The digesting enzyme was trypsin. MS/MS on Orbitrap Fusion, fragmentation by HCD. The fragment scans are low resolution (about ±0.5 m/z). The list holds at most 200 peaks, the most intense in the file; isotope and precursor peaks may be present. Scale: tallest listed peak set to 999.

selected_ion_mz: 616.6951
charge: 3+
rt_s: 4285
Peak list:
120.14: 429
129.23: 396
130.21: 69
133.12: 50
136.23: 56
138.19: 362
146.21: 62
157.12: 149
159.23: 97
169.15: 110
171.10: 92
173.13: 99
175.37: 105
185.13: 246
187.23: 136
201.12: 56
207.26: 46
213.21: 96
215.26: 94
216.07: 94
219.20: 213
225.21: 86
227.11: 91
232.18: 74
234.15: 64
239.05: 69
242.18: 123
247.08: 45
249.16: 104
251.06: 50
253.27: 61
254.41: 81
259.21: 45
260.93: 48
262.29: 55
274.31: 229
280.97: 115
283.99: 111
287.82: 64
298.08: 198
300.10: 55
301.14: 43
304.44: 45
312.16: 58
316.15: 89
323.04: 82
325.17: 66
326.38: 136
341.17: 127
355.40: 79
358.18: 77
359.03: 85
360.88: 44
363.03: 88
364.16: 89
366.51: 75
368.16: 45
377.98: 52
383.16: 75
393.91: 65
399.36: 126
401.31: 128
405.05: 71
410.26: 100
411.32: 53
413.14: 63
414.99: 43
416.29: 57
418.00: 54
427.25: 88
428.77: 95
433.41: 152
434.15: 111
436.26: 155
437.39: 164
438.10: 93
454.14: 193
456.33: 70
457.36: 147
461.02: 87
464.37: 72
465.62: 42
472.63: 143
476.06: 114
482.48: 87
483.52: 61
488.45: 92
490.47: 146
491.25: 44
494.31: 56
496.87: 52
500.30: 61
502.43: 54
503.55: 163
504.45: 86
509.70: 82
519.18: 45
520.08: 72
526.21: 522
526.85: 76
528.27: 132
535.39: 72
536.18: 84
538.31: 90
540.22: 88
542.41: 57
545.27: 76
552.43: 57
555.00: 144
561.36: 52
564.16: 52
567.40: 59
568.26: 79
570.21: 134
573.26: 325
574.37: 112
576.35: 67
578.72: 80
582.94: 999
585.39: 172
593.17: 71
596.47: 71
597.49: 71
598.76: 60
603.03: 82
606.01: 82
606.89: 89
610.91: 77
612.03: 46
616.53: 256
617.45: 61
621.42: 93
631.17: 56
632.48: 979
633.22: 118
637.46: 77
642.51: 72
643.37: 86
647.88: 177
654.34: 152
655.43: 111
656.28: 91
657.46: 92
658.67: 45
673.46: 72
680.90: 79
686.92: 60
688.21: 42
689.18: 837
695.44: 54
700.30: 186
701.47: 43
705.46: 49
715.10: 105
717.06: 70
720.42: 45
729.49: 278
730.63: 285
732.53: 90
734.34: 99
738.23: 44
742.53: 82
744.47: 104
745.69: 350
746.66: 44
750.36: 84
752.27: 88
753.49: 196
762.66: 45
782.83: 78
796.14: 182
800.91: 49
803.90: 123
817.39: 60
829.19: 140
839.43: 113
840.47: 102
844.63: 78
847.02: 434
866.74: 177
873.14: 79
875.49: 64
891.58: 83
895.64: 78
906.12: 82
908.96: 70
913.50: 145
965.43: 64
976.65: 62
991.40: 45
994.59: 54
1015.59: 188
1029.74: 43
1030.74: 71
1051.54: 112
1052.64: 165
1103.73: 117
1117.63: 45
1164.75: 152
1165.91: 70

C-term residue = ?
Arginine, R.

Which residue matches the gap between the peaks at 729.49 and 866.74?
Gap: 137.25 | Match: histidine (H) | Residue mass: 137.06

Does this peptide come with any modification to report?
No, there is none to report.

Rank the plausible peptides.
GVTTLLVLGQHGVIGEVR (prob. 0.99)

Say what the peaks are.
mz,ion
175.37,y1
274.31,y2
573.26,y5
729.49,y7
866.74,y8
994.59,y9
1051.54,y10
526.21,y10 2+
1164.75,y11
582.94,y11 2+
632.48,y12 2+
689.18,y13 2+
745.69,y14 2+
796.14,y15 2+
585.39,b6
129.23,a2
157.12,b2 or y1-H2O
574.37,y5 13C
1165.91,y11 13C

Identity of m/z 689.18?
Peak at m/z 689.18, assigned y13 2+: the last 13 residues (LVLGQHGVIGEVR), charge 2+.

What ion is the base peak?
m/z 582.94 is identified as y11 2+, representing the last 11 residues (LGQHGVIGEVR), charge 2+.

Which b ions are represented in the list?
b6.

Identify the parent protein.
non-specific serine/threonine protein kinase (TK0001_0273, A0A2N9AHP1), residues 403 to 420 (not unique: other genes encoding it, 2).